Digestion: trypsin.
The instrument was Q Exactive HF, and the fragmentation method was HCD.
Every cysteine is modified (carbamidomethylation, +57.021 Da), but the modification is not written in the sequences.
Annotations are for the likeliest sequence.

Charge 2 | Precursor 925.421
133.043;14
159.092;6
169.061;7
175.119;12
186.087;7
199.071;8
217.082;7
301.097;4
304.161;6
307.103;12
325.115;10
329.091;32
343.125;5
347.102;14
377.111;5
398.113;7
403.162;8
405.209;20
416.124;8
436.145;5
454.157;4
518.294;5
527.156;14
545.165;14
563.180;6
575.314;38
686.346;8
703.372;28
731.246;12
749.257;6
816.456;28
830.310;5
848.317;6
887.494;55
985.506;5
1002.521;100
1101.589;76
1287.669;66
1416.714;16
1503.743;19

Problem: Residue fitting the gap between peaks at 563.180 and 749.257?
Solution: That is a gap of 186.077, so it matches tryptophan (W) (residue mass 186.079).

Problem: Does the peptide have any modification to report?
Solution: None.

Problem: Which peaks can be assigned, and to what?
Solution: [(175.119, "y1 +R"), (304.161, "y2 +E"), (405.209, "y3 +T"), (518.294, "y4 +L"), (575.314, "y5 +G"), (703.372, "y6 +Q"), (816.456, "y7 +L"), (887.494, "y8 +A"), (1002.521, "y9 +D"), (1101.589, "y10 +V"), (1287.669, "y11 +W"), (1416.714, "y12 +E"), (1503.743, "y13 +S"), (347.102, "b3 +EGC"), (563.180, "b5 +SE"), (749.257, "b6 +W"), (848.317, "b7 +V"), (686.346, "y6-NH3"), (169.061, "b2-H2O"), (329.091, "b3-H2O"), (416.124, "b4-H2O"), (545.165, "b5-H2O"), (731.246, "b6-H2O"), (830.310, "b7-H2O"), (186.087, "internal QG"), (199.071, "internal SE-H2O"), (217.082, "internal SE"), (377.111, "internal CSE"), (403.162, "internal SEW"), (133.043, "immonium C(cam)"), (159.092, "immonium W")]

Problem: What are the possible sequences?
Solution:
1. EGCSEWVDALQGLTER, near certain, 99%

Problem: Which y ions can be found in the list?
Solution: y1, y2, y3, y4, y5, y6, y7, y8, y9, y10, y11, y12 and y13.

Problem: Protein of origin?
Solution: Myosin-binding protein C, cardiac-type (A0A8D1JYK6), residues 1096 to 1111; the same sequence is also encoded elsewhere (other genes: 26).

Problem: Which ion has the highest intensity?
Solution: For m/z 1002.521, the assignment is y9: the last 9 residues (DALQGLTER), charge 1+.

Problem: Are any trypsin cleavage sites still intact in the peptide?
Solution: None were missed.